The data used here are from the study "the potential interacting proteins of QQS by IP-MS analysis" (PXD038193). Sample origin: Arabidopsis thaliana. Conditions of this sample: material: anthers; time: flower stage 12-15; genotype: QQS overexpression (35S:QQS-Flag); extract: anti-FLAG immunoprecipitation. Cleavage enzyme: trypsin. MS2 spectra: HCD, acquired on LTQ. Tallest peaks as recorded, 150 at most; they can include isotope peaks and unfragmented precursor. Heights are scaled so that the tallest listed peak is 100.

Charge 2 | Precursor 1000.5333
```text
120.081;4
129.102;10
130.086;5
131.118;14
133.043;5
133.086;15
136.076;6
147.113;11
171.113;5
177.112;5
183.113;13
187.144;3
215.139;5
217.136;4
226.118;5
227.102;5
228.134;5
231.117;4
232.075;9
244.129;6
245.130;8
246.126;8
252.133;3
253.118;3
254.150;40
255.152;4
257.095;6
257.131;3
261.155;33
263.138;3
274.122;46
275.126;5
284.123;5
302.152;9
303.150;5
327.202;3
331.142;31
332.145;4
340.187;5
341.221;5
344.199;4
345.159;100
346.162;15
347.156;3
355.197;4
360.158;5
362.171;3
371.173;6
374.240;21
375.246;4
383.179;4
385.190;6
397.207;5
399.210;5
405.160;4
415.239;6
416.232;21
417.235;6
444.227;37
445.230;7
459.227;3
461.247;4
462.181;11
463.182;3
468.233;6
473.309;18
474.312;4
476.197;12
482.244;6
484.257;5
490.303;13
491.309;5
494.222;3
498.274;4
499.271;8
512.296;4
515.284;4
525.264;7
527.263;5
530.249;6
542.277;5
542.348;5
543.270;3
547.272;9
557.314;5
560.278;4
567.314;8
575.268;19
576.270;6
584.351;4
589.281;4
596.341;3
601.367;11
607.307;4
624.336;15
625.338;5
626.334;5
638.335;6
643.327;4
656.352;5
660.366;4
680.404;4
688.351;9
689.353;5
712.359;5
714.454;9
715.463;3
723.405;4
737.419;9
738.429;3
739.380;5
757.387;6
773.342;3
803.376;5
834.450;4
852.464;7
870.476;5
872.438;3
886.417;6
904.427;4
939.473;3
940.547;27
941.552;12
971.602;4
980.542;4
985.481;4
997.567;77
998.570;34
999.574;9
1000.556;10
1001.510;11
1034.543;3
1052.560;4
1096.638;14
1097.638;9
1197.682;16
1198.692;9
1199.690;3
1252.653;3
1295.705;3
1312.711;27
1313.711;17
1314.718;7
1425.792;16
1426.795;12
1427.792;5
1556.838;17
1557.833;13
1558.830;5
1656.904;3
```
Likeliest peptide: LC[Carbamidomethyl]AVMLDTVGPELQVINK
Estimated probability: 99%
Chemical formula: C87H150N22O27S2; Monoisotopic mass: 1999.0482 Da; Bonds covered: 15 of 17; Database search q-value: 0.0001; Measured neutral mass: 1999.052 Da; Order not shown by the fragments: L1-C2, P11-E12
Peak identities: 147.11 y1, 261.16 y2, 374.24 y3, 473.31 y4, 601.37 y5, 714.45 y6, 940.55 y8, 997.57 y9, 1096.64 y10, 1197.68 y11, 1312.71 y12, 1425.79 y13, 1556.84 y14, 274.12 b2, 345.16 b3, 444.23 b4, 575.27 b5, 688.35 b6, 803.38 b7, 904.43 b8, 129.10 y1-H2O, 130.09 y1-NH3, 244.13 y2-NH3, 980.54 y9-NH3, 886.42 b8-H2O, 985.48 b9-H2O, 246.13 a2, 416.23 a4, 547.27 a5, 171.11 internal-AV, 217.14 internal-ML-CO, 227.10 internal-PE, 228.13 internal-QV, 231.12 internal-VM, 232.08 internal-C[Carbamidomethyl]A, 245.13 internal-ML, 254.15 internal-VGP, 284.12 internal-GPE, 302.15 internal-AVM, 327.20 internal-VIN, 331.14 internal-C[Carbamidomethyl]AV, 340.19 internal-PEL, 341.22 internal-LQV, 344.20 internal-VML, 355.20 internal-TVGP, 360.16 internal-MLD, 397.21 internal-GPEL, 415.24 internal-AVML, 459.23 internal-VMLD, 462.18 internal-C[Carbamidomethyl]AVM, 567.31 internal-PELQV, 133.04 imm. C(cam), 255.15 internal-VGP iso1, 275.13 b2 iso1, 332.15 internal-C[Carbamidomethyl]AV iso1, 346.16 b3 iso1, 375.25 y3 iso1, 417.24 a4 iso1, 445.23 b4 iso1, 463.18 internal-C[Carbamidomethyl]AVM iso1, 474.31 y4 iso1, 576.27 b5 iso1, 689.35 b6 iso1, 715.46 y6 iso1, 941.55 y8 iso1, 998.57 y9 iso1, 999.57 y9 iso2, 1097.64 y10 iso1, 1198.69 y11 iso1, 1199.69 y11 iso2, 1313.71 y12 iso1, 1314.72 y12 iso2, 1426.80 y13 iso1, 1427.79 y13 iso2, 1557.83 y14 iso1, 1558.83 y14 iso2